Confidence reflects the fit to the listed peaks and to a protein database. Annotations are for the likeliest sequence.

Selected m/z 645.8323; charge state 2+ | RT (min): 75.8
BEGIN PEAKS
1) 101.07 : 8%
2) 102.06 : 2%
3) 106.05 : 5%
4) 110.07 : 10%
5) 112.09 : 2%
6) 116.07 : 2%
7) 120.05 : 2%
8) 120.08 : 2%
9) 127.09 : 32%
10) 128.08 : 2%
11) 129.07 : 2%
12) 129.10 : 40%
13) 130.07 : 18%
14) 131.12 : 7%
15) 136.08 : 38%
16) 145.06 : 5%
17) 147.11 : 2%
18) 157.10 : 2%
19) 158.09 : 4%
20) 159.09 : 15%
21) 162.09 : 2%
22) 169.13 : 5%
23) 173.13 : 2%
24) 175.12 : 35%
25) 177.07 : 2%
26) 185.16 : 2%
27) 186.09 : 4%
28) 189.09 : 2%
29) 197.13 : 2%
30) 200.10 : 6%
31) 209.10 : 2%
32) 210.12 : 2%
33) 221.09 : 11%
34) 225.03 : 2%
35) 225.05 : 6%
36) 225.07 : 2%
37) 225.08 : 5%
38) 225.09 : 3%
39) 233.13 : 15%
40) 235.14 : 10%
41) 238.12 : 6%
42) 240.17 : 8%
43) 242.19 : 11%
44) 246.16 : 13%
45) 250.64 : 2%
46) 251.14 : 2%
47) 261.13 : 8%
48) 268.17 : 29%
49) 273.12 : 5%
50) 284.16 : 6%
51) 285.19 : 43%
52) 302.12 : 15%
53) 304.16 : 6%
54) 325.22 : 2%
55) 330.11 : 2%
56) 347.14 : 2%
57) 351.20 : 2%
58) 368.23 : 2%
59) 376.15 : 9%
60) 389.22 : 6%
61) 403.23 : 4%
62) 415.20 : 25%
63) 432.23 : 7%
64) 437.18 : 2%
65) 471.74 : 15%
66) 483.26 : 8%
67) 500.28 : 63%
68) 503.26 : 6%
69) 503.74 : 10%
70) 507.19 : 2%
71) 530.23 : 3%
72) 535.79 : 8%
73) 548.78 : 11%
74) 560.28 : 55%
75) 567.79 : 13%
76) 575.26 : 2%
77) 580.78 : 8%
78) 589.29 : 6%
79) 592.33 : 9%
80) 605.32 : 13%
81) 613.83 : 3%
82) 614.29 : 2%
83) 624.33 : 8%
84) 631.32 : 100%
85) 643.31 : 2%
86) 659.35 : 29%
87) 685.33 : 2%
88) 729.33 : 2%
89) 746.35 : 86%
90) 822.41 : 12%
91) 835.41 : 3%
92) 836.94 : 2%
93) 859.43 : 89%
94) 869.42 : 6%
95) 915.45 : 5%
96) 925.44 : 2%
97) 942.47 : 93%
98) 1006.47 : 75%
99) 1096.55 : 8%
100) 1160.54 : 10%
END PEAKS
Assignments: {"imm. E": 102.06, "imm. R-NH3": 112.09, "y(1)-NH3": 158.09, "int PV-CO": 169.13, "y(1)": 175.12, "int PV": 197.13, "int M[Oxidation]I-CO": 233.13, "int M[Oxidation]I": 261.13, "b(2)-NH3": 268.17, "b(2)": 285.19, "y(2)": 304.16, "b(3)-CH4SO": 368.23, "int M[Oxidation]ID": 376.15, "y(3)": 403.23, "b(3)-NH3": 415.20, "b(3)": 432.23, "y(8)-CH4SO²⁺": 471.74, "y(4)-NH3": 483.26, "y(4)": 500.28, "y(8)²⁺": 503.74, "int M[Oxidation]IDM": 507.19, "y(9)-NH3²⁺": 580.78, "y(9)²⁺": 589.29, "precursor-CH4SO²⁺": 613.83, "y(5)-NH3": 614.29, "y(5)": 631.32, "b(5)-NH3": 643.31, "y(6)-NH3": 729.33, "y(6)": 746.35, "y(7)": 859.43, "y(8)-CH4SO": 942.47, "y(8)": 1006.47, "y(9)-NH3": 1160.54}
Putative peptide: IK[Carbamyl]M[Oxidation]IDMPVER, probability 0.90
Modifications: carbamylation on K2 and oxidation on M3; Formula: C54H95N15O17S2; Theoretical neutral mass: 1289.6472 Da; Source protein: RNA-binding protein with serine-rich domain 1 (RNPS1, Q15287); Species: Homo sapiens; Residues whose order the peaks leave open: none

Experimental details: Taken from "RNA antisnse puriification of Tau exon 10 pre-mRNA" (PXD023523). Origin (species): Homo sapiens. Experimental condition: strain: SH-SY5Y; material: cells; genotype: stably expressing Tau minigene; treatment: GAPDH mRNA probe pull-down (control); extract: RNA antisense purification after UV crosslinking. Peptides were produced with trypsin as the protease. How were the spectra acquired? On Q Exactive HF, using HCD.